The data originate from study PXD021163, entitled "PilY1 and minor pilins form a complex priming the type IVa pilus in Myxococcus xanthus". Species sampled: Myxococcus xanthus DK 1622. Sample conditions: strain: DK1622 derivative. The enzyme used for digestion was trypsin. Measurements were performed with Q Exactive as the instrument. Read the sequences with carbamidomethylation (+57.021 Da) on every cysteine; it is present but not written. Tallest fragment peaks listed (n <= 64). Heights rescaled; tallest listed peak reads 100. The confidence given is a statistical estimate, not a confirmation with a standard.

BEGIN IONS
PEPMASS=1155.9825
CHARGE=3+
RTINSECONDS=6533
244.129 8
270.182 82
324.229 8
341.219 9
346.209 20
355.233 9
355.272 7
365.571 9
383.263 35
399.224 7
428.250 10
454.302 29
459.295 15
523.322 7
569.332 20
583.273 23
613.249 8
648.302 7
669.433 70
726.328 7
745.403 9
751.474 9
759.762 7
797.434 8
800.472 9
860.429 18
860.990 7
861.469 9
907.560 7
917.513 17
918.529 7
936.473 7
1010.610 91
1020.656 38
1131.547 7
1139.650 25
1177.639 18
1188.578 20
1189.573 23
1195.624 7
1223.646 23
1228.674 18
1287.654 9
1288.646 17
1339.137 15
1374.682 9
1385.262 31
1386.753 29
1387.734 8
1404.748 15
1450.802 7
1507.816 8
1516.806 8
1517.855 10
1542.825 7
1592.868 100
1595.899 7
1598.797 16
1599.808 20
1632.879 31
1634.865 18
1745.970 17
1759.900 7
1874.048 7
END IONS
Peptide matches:
* AVVLADKPLLGPDDLDLKPENLEPIMPLLQAK (confidence 99%)
Formula: C158H265N37O47S; Share of listed intensity explained: 70%; Observed mass: 3464.926 Da
What each peak is:
244.129	internal DK
270.182	b3
324.229	internal PLL
346.209	y3
355.233	internal LLQ
355.272	a4
383.263	b4
399.224	internal VLAD
428.250	internal LADK
454.302	b5
459.295	y4
523.322	internal PLLQA
569.332	b6
583.273	internal PENLE
669.433	y6
800.472	y7
860.990	y15(2+)
907.560	b9
917.513	y16(2+)
1010.610	y9
1020.656	b10
1139.650	y10
1223.646	y22(2+)
1228.674	b23(2+)
1385.262	y25(2+)
1386.753	b14-H2O
1387.734	b14-NH3
1517.855	b15
1592.868	y14
1632.879	b16
1745.970	b17
1874.048	b18